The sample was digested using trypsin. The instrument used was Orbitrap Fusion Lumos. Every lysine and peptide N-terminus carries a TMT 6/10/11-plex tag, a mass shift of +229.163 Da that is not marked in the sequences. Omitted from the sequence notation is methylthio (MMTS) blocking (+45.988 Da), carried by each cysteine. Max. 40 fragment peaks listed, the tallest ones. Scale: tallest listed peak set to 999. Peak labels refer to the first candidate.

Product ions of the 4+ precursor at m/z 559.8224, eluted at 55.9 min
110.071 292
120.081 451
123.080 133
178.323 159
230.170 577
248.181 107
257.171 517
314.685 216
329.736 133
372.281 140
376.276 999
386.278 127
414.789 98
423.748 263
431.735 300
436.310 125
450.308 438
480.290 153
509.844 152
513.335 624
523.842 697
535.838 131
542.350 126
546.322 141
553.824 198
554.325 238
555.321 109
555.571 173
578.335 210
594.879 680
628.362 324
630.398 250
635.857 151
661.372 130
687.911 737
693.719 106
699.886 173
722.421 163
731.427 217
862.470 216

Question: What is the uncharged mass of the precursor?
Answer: First m/z − 1.00728, then × 4: 2235.260 Da.

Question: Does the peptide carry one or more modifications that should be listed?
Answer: None.

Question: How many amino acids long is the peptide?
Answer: It contains 15 residues.

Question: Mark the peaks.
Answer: y1 at 376.276; y2 at 513.335; y2^2+ at 257.171; y3 at 628.362; y3^2+ at 314.685; y5 at 862.470; y5^2+ at 431.735; b2^2+ at 329.736; b3^2+ at 386.278; b4^2+ at 414.789; b5^2+ at 450.308; b6^2+ at 523.842; b8^2+ at 594.879; b9^2+ at 630.398; b10^2+ at 687.911; b11^2+ at 731.427; b11-H2O^2+ at 722.421; precursor-H2O^4+ at 555.321; precursor-NH3^4+ at 555.571; imm. H at 110.071; imm. F at 120.081; whole tag at 230.170

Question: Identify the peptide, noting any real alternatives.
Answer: KAIGAFAAADSFDHK (confidence 0.99)